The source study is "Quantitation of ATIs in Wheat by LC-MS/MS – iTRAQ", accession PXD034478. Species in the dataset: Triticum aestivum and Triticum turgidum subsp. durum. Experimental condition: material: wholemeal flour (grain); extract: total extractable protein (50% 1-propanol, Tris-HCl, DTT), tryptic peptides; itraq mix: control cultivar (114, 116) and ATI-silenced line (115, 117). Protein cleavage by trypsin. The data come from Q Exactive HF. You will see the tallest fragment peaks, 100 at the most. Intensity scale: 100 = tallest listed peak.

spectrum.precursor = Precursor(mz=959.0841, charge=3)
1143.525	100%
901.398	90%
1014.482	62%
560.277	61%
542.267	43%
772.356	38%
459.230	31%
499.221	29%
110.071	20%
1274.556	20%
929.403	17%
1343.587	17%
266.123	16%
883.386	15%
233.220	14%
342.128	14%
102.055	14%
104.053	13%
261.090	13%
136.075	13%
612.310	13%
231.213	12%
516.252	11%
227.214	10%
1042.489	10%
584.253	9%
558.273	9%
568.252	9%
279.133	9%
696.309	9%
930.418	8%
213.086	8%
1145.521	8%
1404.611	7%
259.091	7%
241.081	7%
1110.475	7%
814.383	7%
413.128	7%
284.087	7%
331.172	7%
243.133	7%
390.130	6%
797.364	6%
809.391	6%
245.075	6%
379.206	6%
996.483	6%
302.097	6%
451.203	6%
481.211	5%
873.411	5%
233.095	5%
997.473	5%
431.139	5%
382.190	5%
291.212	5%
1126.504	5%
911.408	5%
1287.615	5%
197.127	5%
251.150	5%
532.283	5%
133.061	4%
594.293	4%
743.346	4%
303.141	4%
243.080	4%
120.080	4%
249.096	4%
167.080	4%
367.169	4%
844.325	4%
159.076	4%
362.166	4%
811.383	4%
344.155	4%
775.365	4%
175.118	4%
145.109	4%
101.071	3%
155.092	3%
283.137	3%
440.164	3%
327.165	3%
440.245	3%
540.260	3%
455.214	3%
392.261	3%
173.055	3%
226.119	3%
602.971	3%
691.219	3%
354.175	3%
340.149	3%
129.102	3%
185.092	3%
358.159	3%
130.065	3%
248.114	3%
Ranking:
* (itraq4)-AEQTPDELEMEDGDEIDAMLHQTGG - 0.90
PTMs: an iTRAQ 4-plex tag on the N-terminus | Molecular formula: C114[13C]3H183N30[15N]O49S2 | Cleavages seen: 9 of 24 | Precursor neutral mass: 2874.230 Da | Cleavage: one end was not made by the enzyme
Interpreted peaks:
y2 133.061
y4 362.166
y5 499.221
y6 612.310
y7 743.346
y8 814.383
y9 929.403
y10 1042.489
y13 1343.587
y4-H2O 344.155
y5-H2O 481.211
y6-H2O 594.293
y8-NH3 797.364
y9-H2O 911.408
immonium Q 101.071
immonium E 102.055
immonium M 104.053
immonium H 110.071
cleaved tag 145.109